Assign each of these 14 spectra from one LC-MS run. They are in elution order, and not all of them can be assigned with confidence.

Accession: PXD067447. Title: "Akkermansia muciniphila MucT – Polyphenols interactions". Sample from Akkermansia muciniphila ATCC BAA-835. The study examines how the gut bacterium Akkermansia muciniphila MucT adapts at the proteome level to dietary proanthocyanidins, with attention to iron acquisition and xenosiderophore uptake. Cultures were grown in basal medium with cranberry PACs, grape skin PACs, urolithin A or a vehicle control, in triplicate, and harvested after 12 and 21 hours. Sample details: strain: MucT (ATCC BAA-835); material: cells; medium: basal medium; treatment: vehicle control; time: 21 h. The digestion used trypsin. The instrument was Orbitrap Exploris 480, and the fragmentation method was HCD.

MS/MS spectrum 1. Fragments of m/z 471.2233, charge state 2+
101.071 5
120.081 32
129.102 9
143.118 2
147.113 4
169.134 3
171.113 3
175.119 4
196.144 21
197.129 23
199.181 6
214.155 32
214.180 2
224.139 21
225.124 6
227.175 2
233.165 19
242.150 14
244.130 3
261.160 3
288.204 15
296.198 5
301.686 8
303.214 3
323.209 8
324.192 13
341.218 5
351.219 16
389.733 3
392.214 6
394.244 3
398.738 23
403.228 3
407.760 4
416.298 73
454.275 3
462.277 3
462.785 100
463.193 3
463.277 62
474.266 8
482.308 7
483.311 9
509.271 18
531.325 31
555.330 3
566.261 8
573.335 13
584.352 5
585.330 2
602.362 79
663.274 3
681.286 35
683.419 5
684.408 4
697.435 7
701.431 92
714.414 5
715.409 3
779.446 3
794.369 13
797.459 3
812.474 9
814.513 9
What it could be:
  FLDC[Propionamide]SSAK (confidence 0.40)
  another sequence or form (confidence 0.60)
Assigned peaks: y6 = 681.29, imm F = 120.08, a2 = 233.17, y7 = 794.37, y1-H2O = 129.10, y5 = 566.26, y4 = 392.21, y1 = 147.11, y6-H2O = 663.27, b2 = 261.16

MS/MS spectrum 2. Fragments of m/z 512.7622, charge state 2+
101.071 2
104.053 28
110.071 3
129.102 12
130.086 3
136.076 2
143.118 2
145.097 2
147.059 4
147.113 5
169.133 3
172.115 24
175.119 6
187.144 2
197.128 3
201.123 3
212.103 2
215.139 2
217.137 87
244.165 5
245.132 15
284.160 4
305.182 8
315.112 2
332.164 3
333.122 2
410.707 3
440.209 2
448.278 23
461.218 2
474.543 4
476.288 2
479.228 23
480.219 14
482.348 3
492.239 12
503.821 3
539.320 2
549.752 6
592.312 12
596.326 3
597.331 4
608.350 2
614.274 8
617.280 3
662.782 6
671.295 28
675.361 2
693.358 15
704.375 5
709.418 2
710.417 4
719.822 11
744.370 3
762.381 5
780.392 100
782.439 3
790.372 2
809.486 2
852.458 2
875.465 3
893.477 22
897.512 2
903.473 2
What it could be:
  MLSTIC[Propionamide]SAK (confidence 0.90)
Mods: propionamide on C6 | Calculated mass: 1023.5093 Da | Error: +0.5 ppm | Intensity explained: 61% | Order taken from the database: S7-A8
Assigned peaks: y7 = 780.39, a2 = 217.14, imm M = 104.05, y4 = 479.23, y8 = 893.48, b2 = 245.13, y6 = 693.36, y5 = 592.31, y1-H2O = 129.10, y3 = 305.18, y7-H2O = 762.38, y1 = 147.11, int(TI-H2O) = 197.13, y8-H2O = 875.47, y1-NH3 = 130.09, b3 = 332.16, y2-NH3 = 201.12, int(C[Propionamide]SA) = 333.12, int(TI) = 215.14, int(C[Propionamide]SA-H2O) = 315.11, int(TI-CO) = 187.14, y4-H2O = 461.22

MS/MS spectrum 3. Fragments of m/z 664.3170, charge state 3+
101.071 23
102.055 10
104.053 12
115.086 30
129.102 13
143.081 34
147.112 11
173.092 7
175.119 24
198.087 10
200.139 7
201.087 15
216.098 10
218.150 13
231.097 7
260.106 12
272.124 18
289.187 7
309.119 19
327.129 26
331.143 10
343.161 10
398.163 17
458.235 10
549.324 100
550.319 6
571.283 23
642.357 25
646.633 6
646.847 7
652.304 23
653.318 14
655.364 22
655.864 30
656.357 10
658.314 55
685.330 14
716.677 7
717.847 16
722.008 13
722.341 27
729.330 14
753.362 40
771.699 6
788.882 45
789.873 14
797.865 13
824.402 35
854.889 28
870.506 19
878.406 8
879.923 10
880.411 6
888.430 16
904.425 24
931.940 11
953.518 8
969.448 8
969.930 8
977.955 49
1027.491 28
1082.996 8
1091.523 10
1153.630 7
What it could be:
  QSQAAAEEVMRQC[Propionamide]QAAAK (confidence 0.65)
  another sequence or form (confidence 0.35)
Assigned peaks: prec-H2O³⁺ = 658.31, y14²⁺ = 788.88, y13²⁺ = 753.36, y15²⁺ = 824.40, b3-NH3 = 327.13, a1 = 101.07, int(AAE) = 272.12, b4-NH3 = 398.16, y16²⁺ = 888.43, y12²⁺ = 717.85, y11²⁺ = 653.32, y1-H2O = 129.10, y2 = 218.15, imm M = 104.05, y17²⁺ = 931.94, y1 = 147.11, imm E = 102.06, y16-NH3²⁺ = 879.92, int(AAAE) = 343.16, b2-H2O = 198.09, b2 = 216.10, b16-H2O²⁺ = 878.41, y3 = 289.19, y2-H2O = 200.14

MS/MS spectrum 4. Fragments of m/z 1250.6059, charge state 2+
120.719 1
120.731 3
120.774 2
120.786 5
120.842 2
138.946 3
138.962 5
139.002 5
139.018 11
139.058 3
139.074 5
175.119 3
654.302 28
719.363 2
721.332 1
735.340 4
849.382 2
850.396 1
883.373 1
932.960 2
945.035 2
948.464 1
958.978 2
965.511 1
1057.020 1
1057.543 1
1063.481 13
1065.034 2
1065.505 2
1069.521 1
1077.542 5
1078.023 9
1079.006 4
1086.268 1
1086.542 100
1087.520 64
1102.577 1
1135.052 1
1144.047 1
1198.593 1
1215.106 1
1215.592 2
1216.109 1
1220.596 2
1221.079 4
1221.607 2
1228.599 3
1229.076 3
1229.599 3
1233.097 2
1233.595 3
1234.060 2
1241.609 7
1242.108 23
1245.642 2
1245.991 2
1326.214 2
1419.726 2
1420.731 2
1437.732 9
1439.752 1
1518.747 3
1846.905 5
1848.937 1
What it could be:
  AAADPASHQVDIALTRNDGTC[Propionamide]FR (confidence 0.70)
  another sequence or form (confidence 0.30)
Assigned peaks: y19²⁺ = 1086.54, y5 = 654.30, prec-NH3²⁺ = 1242.11, b11 = 1063.48, y12 = 1437.73, y19-NH3²⁺ = 1078.02, prec-H2O²⁺ = 1241.61, b18 = 1846.91, y19-H2O²⁺ = 1077.54, y1 = 175.12, b13-H2O = 1229.60, y12-H2O iso1 = 1420.73, y12²⁺ = 719.36, b9 = 849.38, y12-H2O = 1419.73, y16²⁺ = 958.98, b10 = 948.46, y7 = 883.37, b8 = 721.33, y22²⁺ = 1215.11, y20²⁺ = 1144.05, y20-H2O²⁺ = 1135.05

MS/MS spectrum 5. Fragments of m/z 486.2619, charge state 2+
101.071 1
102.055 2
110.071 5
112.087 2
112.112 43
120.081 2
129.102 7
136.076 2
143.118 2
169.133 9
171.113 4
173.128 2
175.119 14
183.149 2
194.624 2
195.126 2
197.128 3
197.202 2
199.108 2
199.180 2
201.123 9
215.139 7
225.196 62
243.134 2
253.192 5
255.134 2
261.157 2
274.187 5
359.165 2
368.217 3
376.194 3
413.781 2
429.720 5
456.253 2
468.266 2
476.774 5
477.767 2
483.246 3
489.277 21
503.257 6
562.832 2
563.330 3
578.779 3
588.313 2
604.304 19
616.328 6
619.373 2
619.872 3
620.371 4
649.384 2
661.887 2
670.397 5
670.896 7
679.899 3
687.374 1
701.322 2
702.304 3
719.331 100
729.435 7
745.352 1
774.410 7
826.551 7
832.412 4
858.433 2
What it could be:
  [Delta:H(2)C(2)]-LIDDLNSR (confidence 0.75)
  another sequence or form (confidence 0.25)
Assigned peaks: y6 = 719.33, a2 = 225.20, a1 = 112.11, y4 = 489.28, y5 = 604.30, y1 = 175.12, b2 = 253.19, y7 = 832.41, y3 = 376.19, y6-NH3 = 702.30, b3 = 368.22, b4 = 483.25, y3-NH3 = 359.17, y6-H2O = 701.32, imm R-NH3 = 112.09

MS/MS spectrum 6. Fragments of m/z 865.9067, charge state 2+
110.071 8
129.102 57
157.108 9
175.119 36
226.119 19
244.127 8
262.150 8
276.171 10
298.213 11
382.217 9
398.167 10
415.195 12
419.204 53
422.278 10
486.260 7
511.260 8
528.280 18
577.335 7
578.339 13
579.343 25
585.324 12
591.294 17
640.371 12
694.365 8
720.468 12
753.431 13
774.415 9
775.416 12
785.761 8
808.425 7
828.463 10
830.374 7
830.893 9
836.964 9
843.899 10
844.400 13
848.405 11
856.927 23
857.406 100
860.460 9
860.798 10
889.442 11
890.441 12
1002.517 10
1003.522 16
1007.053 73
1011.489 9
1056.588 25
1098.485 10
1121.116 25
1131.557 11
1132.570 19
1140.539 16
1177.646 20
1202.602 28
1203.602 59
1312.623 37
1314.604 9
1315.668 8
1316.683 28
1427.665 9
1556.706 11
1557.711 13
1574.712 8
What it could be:
  RFDTISYQEC[Propionamide]LER (confidence 0.40)
  another sequence or form (confidence 0.60)
Assigned peaks: prec-NH3²⁺ = 857.41, b3 = 419.20, y10 = 1312.62, y1 = 175.12, y4 = 591.29, b9 = 1140.54, b12 iso1 = 1557.71, y6 = 848.41, b12 = 1556.71, y8 = 1098.49, b8 = 1011.49, b11 = 1427.67, y1-H2O = 157.11, y12 = 1574.71, y6-H2O = 830.37

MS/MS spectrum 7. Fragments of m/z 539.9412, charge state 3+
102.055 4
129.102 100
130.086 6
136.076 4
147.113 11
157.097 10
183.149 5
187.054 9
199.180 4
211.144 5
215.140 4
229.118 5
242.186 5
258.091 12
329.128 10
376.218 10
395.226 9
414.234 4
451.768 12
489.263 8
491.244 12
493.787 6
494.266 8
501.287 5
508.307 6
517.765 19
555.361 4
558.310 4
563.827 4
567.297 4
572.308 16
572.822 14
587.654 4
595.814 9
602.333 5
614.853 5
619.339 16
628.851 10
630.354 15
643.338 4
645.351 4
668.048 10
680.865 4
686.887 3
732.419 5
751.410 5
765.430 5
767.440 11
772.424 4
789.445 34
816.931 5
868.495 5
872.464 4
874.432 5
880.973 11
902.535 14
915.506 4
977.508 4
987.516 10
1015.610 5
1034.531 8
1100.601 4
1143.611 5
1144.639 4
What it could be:
  [Delta:H(2)C(2)]-CGAAVGVGPDYLDRAK (confidence 0.85)
  another sequence or form (confidence 0.15)
Mods: an acetaldehyde adduct on the N-terminus | Calculated mass: 1616.7981 Da | Error: +2.3 ppm | Intensity explained: 37% | Order taken from the database: C1-G2, P9-D10, Y11-A15
Assigned peaks: y1-H2O = 129.10, y9²⁺ = 517.77, b3 = 258.09, y1 = 147.11, b4 = 329.13, y11²⁺ = 595.81, b2 = 187.05, y9 = 1034.53, y8²⁺ = 489.26, y1-NH3 = 130.09, y6 = 765.43, y12²⁺ = 645.35, y8 = 977.51, y10²⁺ = 567.30, y13²⁺ = 680.87, imm Y = 136.08

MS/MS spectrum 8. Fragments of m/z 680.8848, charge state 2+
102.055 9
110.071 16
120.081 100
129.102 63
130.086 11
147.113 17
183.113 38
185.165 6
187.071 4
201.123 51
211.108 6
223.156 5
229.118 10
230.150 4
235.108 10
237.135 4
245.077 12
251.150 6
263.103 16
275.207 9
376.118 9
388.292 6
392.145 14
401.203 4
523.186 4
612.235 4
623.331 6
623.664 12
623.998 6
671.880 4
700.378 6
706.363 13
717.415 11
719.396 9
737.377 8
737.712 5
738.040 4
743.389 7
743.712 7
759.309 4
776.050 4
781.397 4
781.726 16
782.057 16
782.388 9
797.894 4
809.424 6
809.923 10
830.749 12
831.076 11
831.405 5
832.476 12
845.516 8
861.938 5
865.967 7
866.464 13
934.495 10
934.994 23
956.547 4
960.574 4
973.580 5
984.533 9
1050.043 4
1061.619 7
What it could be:
  GEITKITEGIATK (confidence 0.90)
Mods: none | Calculated mass: 1359.7609 Da | Error: -4.3 ppm | Intensity explained: 20% | Specificity: one end was not made by the enzyme | Order taken from the database: G1-E2, T7-T12
Assigned peaks: y1-H2O = 129.10, y1 = 147.11, y8 = 832.48, y1-NH3 = 130.09, y7 = 719.40, imm E = 102.06, y10 = 1061.62, y9 = 960.57, b4 = 401.20, b2 = 187.07, y2-H2O = 230.15, prec-H2O²⁺ = 671.88

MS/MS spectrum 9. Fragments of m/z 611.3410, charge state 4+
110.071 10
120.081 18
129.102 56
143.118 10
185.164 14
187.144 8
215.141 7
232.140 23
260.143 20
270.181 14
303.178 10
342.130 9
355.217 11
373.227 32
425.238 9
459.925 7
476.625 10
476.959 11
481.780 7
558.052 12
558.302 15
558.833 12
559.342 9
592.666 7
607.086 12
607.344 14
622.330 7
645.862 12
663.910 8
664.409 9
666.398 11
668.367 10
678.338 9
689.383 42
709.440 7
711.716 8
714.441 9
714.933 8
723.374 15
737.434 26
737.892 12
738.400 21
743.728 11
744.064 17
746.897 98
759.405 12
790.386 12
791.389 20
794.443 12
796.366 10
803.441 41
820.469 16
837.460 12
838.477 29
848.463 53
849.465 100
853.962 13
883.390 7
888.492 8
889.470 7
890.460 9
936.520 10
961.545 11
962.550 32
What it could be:
  LVPEDLTMDTPLPPARIPRPGR with an M+1 precursor (confidence 0.45)
  another sequence or form (confidence 0.55)
Assigned peaks: y2 = 232.14, y20³⁺ iso1 = 744.06, y20⁴⁺ iso1 = 558.30, a2 = 185.16, y20⁴⁺ = 558.05, y10²⁺ = 558.83, y15²⁺ = 837.46, y20³⁺ = 743.73, y13³⁺ iso1 = 476.96, y13³⁺ = 476.63, y18³⁺ = 668.37, y13²⁺ = 714.44, y12²⁺ iso1 = 664.41, y12²⁺ = 663.91

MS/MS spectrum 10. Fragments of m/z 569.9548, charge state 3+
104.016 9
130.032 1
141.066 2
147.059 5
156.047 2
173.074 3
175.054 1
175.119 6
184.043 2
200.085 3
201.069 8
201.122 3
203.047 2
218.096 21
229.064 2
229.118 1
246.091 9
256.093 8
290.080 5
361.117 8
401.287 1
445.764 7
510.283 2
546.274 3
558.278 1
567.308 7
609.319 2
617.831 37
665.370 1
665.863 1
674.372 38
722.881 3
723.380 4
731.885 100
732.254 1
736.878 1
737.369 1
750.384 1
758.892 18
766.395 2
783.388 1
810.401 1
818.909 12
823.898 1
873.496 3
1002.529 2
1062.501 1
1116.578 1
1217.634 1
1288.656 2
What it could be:
  AC[Propionamide]DITNEGFRELLR (confidence 0.75)
  another sequence or form (confidence 0.25)
Assigned peaks: y12²⁺ = 731.89, y11²⁺ = 674.37, y10²⁺ = 617.83, a2 = 218.10, y13²⁺ = 818.91, b2 = 246.09, b3 = 361.12, y9²⁺ = 567.31, y7²⁺ = 445.76, y1 = 175.12, int(C[Propionamide]D) = 290.08, y12-H2O²⁺ iso1 = 723.38, y12-H2O²⁺ = 722.88, y13³⁺ = 546.27, int(DI-CO) = 201.12, y7-NH3 = 873.50, y10-NH3²⁺ = 609.32, y8-NH3 = 1002.53, y8²⁺ = 510.28, y3 = 401.29, y11-H2O²⁺ = 665.37, y10-NH3 = 1217.63, y13-NH3²⁺ = 810.40, y9-NH3 = 1116.58, int(DI) = 229.12, y11-NH3²⁺ = 665.86

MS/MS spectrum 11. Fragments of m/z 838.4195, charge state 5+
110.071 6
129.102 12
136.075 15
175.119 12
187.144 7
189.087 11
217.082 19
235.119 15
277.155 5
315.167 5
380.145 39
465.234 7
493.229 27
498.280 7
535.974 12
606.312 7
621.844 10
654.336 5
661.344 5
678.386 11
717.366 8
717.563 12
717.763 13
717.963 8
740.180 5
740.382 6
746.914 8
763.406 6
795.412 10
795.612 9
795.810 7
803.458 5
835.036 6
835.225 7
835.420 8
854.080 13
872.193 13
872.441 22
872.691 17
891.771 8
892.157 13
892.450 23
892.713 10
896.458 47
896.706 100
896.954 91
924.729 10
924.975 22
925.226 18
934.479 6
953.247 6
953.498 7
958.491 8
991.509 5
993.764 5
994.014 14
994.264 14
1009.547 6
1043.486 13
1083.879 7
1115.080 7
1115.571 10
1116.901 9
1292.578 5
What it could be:
  SEYILPHVDGYLKLGQDYDC[Propionamide]SDIHLAVNSRPTWRR (confidence 0.35)
  another sequence or form (confidence 0.65)
Assigned peaks: b3 = 380.15, b4 = 493.23, b2 = 217.08, imm Y = 136.08, y21³⁺ = 854.08, y13³⁺ = 535.97, y1 = 175.12, y11²⁺ = 678.39, a2 = 189.09, y10²⁺ = 621.84, y12²⁺ = 746.91, y22³⁺ = 891.77, a4 = 465.23, y12³⁺ = 498.28, b5 = 606.31, imm H = 110.07, y16³⁺ = 661.34, y16²⁺ = 991.51, y13²⁺ = 803.46

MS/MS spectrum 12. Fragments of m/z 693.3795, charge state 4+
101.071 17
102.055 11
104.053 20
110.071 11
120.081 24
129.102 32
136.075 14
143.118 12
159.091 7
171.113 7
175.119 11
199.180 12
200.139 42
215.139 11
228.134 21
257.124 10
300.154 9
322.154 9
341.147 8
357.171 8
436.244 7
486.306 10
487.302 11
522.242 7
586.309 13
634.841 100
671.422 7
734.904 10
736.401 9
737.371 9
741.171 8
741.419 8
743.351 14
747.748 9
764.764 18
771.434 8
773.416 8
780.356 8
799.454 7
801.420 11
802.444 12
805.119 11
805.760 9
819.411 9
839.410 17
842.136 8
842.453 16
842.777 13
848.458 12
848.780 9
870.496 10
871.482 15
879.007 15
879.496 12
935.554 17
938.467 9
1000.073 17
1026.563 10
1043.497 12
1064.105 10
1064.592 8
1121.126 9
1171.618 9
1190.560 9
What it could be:
  NLETANQELTTRIQADSGLQKLLGR with an M+1 precursor (confidence 0.90)
Mods: none | Calculated mass: 2768.4781 Da | Intensity explained: 40% | Order taken from the database: N1-L2, T10-A15, S17-G24
Assigned peaks: y12-NH3²⁺ = 634.84, a2 = 200.14, b2 = 228.13, y18²⁺ = 1000.07, imm Q = 101.07, y17²⁺ = 935.55, b15²⁺ = 842.45, y16²⁺ = 879.01, y22³⁺ = 805.12, imm E = 102.06, y1 = 175.12, y19²⁺ = 1064.11, y9²⁺ = 486.31, y16-NH3²⁺ = 870.50, y20³⁺ = 747.75, y20²⁺ = 1121.13, b3 = 357.17, y21³⁺ = 771.43

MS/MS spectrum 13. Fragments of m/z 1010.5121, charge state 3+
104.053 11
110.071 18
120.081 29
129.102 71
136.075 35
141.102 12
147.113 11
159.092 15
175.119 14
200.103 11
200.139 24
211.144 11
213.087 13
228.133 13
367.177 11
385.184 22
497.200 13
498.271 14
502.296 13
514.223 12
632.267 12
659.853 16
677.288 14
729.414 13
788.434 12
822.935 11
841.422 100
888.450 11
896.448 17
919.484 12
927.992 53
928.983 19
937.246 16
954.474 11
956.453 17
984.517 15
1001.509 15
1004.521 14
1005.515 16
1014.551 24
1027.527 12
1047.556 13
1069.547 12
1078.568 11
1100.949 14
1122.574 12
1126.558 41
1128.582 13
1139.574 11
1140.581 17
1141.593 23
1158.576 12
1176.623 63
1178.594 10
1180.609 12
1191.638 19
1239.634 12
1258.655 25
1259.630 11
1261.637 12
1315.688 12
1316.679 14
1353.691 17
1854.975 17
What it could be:
  LGNNDYPTWIPLYKNIGLDPSSFTFR with an M+1 precursor (confidence 0.99)
Mods: none | Calculated mass: 3027.5131 Da | Intensity explained: 53% | Order taken from the database: L1-N4, P7-W9, P11-L12, Y13-K14, P20-F25
Assigned peaks: y7 = 841.42, y20²⁺ = 1176.62, y16²⁺ = 927.99, y10 = 1126.56, imm Y = 136.08, imm F = 120.08, int(NI-CO) = 200.14, int(PTW) = 385.18, y8 = 956.45, y12 = 1353.69, y16 = 1854.98, imm W = 159.09, y17²⁺ = 984.52, int(PTWI) = 498.27, b6 = 677.29, prec-NH3³⁺ = 1004.52, y1 = 175.12, b5-NH3 = 497.20, int(DP) = 213.09, int(NI) = 228.13, y22²⁺ = 1315.69, y9 = 1069.55, y11 = 1239.63, y16-NH3²⁺ = 919.48, b5 = 514.22, y14²⁺ = 822.94, int(IP) = 211.14, int(PTW-H2O) = 367.18

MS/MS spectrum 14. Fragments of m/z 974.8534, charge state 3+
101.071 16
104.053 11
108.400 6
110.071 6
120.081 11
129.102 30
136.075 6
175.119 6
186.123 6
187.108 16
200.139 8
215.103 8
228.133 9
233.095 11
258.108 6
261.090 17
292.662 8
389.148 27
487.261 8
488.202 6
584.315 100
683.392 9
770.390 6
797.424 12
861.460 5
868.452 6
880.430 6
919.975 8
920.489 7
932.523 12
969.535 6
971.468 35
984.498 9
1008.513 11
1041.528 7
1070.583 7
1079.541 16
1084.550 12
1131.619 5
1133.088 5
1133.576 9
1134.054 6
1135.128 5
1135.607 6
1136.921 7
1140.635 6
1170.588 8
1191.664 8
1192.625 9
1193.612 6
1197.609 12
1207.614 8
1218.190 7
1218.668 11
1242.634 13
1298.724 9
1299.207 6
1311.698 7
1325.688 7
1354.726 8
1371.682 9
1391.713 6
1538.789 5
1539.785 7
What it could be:
  DVSGEGVQQALLKIIEGTIC[Propionamide]NVPPTGGR (confidence 0.40)
  another sequence or form (confidence 0.60)
Assigned peaks: y6 = 584.32, y9 = 971.47, imm Q = 101.07, a2 = 187.11, y12 = 1242.63, y8 = 797.42, y10 = 1084.55, b12 = 1197.61, y13 = 1371.68, int(VQ) = 228.13, y7 = 683.39, y5 = 487.26, b2 = 215.10, y6²⁺ = 292.66, int(VQ-CO) = 200.14, y26²⁺ = 1354.73, b13 = 1325.69, y23²⁺ = 1218.19, b5 = 488.20, y1 = 175.12, y21-NH3²⁺ = 1131.62